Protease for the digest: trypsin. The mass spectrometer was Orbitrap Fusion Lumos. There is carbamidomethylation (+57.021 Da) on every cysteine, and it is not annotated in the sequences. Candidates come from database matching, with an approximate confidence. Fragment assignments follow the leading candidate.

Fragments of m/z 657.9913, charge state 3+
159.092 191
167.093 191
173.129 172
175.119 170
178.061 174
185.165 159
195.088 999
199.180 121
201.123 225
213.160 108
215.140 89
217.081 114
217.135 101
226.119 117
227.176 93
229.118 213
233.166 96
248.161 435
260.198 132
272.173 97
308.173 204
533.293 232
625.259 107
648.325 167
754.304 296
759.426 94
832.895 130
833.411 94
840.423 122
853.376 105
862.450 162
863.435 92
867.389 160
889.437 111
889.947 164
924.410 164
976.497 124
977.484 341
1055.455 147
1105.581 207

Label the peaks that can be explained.
m/z 167.093: a2
m/z 195.088: b2
m/z 201.123: int(IN[Deamidated]-CO)
m/z 215.140: int(TI)
m/z 217.081: int(DT)
m/z 229.118: int(IN[Deamidated])
m/z 248.161: y2
m/z 308.173: b3
m/z 533.293: y5
m/z 625.259: b6
m/z 648.325: y6
m/z 754.304: b7
m/z 832.895: y15 2+
m/z 862.450: y8
m/z 867.389: b8
m/z 889.437: y16 2+
m/z 977.484: y9
m/z 1105.581: y10

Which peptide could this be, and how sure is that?
GHIN[Deamidated]SDEIKDTIDGLN[Deamidated]TK
Match confidence: highly likely

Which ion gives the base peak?
Ion b2 is the peak at m/z 195.088: the first 2 residues (GH), charge 1+.

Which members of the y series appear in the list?
y2, y5, y6, y8, y9, y10, y15 and y16.